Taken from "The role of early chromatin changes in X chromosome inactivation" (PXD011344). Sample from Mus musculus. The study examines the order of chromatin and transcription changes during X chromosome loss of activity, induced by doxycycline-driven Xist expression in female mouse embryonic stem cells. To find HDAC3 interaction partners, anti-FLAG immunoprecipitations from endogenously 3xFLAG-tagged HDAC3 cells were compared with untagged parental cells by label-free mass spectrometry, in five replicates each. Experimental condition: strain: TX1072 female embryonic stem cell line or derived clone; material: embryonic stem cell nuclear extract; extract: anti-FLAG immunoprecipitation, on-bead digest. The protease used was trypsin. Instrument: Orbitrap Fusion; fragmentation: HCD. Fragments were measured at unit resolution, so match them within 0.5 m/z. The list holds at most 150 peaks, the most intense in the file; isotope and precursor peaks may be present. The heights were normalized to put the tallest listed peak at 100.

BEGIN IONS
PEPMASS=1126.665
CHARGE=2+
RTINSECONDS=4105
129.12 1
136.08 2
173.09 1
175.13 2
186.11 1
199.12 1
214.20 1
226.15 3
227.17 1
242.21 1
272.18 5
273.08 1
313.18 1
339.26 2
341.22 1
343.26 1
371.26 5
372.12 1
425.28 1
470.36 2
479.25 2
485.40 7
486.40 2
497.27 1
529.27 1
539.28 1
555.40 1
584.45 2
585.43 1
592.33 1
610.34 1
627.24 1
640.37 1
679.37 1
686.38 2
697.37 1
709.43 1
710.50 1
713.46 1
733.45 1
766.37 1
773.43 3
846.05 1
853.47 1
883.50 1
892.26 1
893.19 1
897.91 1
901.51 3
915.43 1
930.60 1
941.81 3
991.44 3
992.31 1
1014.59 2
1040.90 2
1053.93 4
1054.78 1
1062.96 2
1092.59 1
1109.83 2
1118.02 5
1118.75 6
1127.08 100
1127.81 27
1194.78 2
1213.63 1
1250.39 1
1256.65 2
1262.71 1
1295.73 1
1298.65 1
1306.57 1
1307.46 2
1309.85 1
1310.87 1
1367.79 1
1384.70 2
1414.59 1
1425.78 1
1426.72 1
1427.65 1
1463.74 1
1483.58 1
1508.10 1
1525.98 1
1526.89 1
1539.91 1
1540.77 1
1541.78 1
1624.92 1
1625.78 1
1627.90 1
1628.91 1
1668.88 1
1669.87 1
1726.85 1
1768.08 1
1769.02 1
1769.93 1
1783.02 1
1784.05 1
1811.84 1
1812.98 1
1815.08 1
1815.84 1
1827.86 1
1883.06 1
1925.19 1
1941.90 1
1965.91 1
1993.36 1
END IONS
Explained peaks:
| m/z | ion |
|---|---|
| 485.40 | y4 |
| 1118.02 | precursor-H2O(2+) |
| 272.18 | b3 |
| 371.26 | b4 |
| 1053.93 | b20(2+) |
| 991.44 | y18(2+) |
| 941.81 | y17(2+) |
| 486.40 | y4 iso1 |
| 1194.78 | y10 |
| 584.45 | y5 |
| 1040.90 | y19(2+) |
| 470.36 | b5 |
| 129.12 | y1-H2O |
| 610.34 | b7-H2O |
| 173.09 | b2 |
| 892.26 | y16(2+) |
| 242.21 | y2-H2O |
| 713.46 | y6 |
| 343.26 | a4 |
| 709.43 | b8-H2O |
| 372.12 | b4 iso1 |
| 585.43 | y5 iso1 |
| 1295.73 | b13-H2O |
| 1309.85 | y11 |
| 1768.08 | b17 |
| 1784.05 | y16 iso1 |
| 1783.02 | y16 |
| 1539.91 | b15 |
| 1525.98 | y13 |
| 1508.10 | y13-H2O |
| 1668.88 | b16 |
Assignment: TAVVVGTVTDDVRILEVPKLK
How sure: confident, 99%
Mods: none | Explained intensity: 22% | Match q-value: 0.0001 | Protein match: Large ribosomal subunit protein eL18 (Rpl18, P35980) | Protein positions: 79-99 | Species: Mus musculus | Neutral mass: 2251.315 Da